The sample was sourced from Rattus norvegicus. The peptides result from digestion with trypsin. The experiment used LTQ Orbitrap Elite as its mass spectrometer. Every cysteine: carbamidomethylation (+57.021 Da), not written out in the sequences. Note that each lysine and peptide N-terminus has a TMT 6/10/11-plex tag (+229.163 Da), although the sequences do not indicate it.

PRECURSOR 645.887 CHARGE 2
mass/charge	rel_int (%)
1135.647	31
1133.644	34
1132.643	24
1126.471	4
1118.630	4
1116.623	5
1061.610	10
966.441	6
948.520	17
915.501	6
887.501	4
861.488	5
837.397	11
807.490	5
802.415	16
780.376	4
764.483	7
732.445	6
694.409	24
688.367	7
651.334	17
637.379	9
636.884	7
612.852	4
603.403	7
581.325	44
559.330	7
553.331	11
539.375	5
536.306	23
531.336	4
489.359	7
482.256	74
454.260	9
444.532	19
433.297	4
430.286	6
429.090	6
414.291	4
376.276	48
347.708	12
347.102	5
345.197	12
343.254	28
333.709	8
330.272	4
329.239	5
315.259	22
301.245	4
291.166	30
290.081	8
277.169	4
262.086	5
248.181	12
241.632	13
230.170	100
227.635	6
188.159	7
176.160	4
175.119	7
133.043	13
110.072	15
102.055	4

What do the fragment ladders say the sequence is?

The 2+ precursor ion, m/z 645.887, has neutral mass 1289.759 Da.

Take water plus a proton (19.018) as the start and read the y series from the C-terminus:
y1 376.276: +357.258 = K(+229.16)
y2 489.359: +113.083 = L/I
y3 603.403: +114.044 = N
y4 732.445: +129.042 = E
y5 861.488: +129.043 = E
y6 948.520: +87.032 = S
Between the last y ion and the whole peptide (MH+): 342.25 = L/I with the terminal +229.16

In the b series, reading runs from the N-terminus and begins at a proton (1.007):
b1 343.254: +342.247 = L/I with the terminal +229.16
b2 430.286: +87.032 = S
b3 559.330: +129.044 = E
b4 688.367: +129.037 = E
b5 802.415: +114.048 = N
b6 915.501: +113.086 = L/I
Whole peptide (MH+, less water) minus the last b ion: 357.26 = K(+229.16)

Record: peptide ISEENIK, matched; mass 1289.760 Da, calculated. The masses do not tell L from I, so that choice is not read from the ladders.

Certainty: near certain
Labelled peaks: 376.276 y1, 489.359 y2, 603.403 y3, 732.445 y4, 861.488 y5, 948.520 y6, 343.254 b1, 430.286 b2, 559.330 b3, 688.367 b4, 802.415 b5, 915.501 b6, 315.259 a1, 531.336 a3, 887.501 a6, 636.884 parent-H2O 2+, 637.379 parent-NH3 2+, 102.055 Imm-E, 230.170 whole tag